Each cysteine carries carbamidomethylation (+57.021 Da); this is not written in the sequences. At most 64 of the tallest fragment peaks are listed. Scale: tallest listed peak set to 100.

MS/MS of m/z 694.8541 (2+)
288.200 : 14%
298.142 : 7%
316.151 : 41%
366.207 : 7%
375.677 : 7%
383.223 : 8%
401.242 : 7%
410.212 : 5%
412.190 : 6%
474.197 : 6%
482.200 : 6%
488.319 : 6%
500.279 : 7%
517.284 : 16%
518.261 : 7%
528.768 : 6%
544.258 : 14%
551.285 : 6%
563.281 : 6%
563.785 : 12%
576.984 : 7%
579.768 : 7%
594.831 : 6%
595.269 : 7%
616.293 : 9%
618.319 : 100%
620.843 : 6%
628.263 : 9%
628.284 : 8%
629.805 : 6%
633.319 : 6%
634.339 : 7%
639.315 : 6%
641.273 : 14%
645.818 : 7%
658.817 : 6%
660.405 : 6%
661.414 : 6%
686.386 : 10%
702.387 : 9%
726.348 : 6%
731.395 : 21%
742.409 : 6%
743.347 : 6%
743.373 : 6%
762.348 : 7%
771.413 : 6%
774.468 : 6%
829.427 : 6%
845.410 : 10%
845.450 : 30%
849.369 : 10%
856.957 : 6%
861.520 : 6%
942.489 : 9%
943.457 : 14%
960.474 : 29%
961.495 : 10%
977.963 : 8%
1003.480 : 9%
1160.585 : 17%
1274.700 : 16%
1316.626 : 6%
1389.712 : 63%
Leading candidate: IDSLDNITNDLR (99%)
PTMs: none
Chemical formula: C57H97N17O23
Theoretical neutral mass: 1387.6943 Da
Share of listed intensity explained: 43%
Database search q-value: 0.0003
Protein match: TonB-dependent receptor (CCNA_03248, A0A0H3CB68)
Neutral mass: 1387.694 Da
Peptide ends: one end was not made by the enzyme
Fragment annotation: {"618.319": "y5", "316.151": "b3", "845.450": "y7", "960.474": "y8", "731.395": "y6", "1160.585": "y10", "641.273": "b6-NH3", "544.258": "b5", "943.457": "y8-NH3", "288.200": "y2", "366.207": "y6(2+)", "298.142": "b3-H2O", "629.805": "y11-NH3(2+)", "528.768": "y9-NH3(2+)"}

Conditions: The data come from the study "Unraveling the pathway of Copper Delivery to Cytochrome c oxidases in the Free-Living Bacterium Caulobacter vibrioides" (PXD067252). The sample is from Caulobacter vibrioides NA1000. Sample conditions: strain: NA1000; material: whole cells. Protease for the digest: trypsin. Acquisition instrument: timsTOF Pro.